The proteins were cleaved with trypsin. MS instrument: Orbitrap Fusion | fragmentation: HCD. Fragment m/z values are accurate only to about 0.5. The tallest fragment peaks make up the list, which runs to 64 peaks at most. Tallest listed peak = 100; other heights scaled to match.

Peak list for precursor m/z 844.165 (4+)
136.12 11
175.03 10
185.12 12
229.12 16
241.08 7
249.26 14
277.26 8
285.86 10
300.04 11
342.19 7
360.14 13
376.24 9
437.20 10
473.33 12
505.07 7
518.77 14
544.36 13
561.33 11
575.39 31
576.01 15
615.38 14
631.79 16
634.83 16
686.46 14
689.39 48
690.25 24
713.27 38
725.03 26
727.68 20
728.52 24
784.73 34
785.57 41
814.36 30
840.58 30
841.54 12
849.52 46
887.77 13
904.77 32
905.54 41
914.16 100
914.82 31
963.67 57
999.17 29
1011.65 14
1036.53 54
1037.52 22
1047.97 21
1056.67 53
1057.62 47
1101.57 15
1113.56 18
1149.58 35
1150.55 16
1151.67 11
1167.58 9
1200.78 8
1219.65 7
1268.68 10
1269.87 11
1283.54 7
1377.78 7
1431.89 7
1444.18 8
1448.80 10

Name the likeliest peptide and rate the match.
YLLDHAPPEILDAVEENGETCLHQAAALGQR 0.99

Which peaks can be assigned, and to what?
136.12,immonium Y
175.03,y1
249.26,a2
277.26,b2
342.19,y3-H2O
360.14,y3
473.33,y4
505.07,b4
518.77,b9²⁺
544.36,y5
575.39,b10²⁺
615.38,y6
631.79,b11²⁺
634.83,y12²⁺
686.46,y7
689.39,b12²⁺
713.27,b6
725.03,b13²⁺
784.73,y15²⁺
814.36,y8
840.58,y16-H2O²⁺
849.52,y16²⁺
887.77,y25³⁺
914.16,y17²⁺
963.67,y18²⁺
999.17,y19²⁺
1036.53,b9
1037.52,b9 M+1
1056.67,y20²⁺
1149.58,b10
1150.55,b10 M+1
1167.58,y11
1268.68,y12
1377.78,b12
1448.80,b13